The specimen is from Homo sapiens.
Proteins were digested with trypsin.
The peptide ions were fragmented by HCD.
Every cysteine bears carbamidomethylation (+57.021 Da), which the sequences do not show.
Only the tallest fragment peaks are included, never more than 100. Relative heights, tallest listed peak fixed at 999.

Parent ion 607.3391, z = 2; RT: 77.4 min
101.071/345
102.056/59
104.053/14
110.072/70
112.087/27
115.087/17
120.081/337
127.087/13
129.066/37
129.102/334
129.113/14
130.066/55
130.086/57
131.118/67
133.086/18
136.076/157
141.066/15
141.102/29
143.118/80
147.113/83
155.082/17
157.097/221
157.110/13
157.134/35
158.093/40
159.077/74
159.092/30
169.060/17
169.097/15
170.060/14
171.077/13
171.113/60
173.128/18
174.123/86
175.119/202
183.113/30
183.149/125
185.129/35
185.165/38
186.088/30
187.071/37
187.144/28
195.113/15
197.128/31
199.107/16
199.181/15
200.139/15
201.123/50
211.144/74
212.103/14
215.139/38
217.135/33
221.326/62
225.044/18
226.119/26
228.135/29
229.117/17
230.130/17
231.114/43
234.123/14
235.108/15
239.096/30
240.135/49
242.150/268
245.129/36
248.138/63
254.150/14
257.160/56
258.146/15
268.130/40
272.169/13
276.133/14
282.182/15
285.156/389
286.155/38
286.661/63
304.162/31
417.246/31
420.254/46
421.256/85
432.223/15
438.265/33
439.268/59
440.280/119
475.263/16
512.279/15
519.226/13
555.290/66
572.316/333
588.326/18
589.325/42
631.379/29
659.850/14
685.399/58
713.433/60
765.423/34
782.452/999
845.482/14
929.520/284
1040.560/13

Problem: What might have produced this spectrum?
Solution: {"(+43.01)-LQFPLPTAQR": "very strong, 99%"}

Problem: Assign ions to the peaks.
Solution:
175.12	y1
475.26	y4
572.32	y5
286.66	y5^2
685.40	y6
782.45	y7
929.52	y8
157.10	b1
285.16	b2
432.22	b3
157.11	y1-H2O
158.09	y1-NH3
555.29	y5-NH3
765.42	y7-NH3
1040.56	y9-NH3
268.13	b2-NH3
129.10	a1
257.16	a2
171.11	internal PT-CO
183.15	internal PL-CO
199.11	internal PT
211.14	internal PL
217.14	internal FP-CO
245.13	internal FP
248.14	internal QF-CO
276.13	internal QF
101.07	imm(Q)
112.09	imm(R-NH3)
120.08	imm(F)
129.11	imm(R)

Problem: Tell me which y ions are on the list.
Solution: y1, y4, y5, y6, y7 and y8.

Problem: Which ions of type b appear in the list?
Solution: b1, b2 and b3.

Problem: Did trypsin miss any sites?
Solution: Missed sites: 0.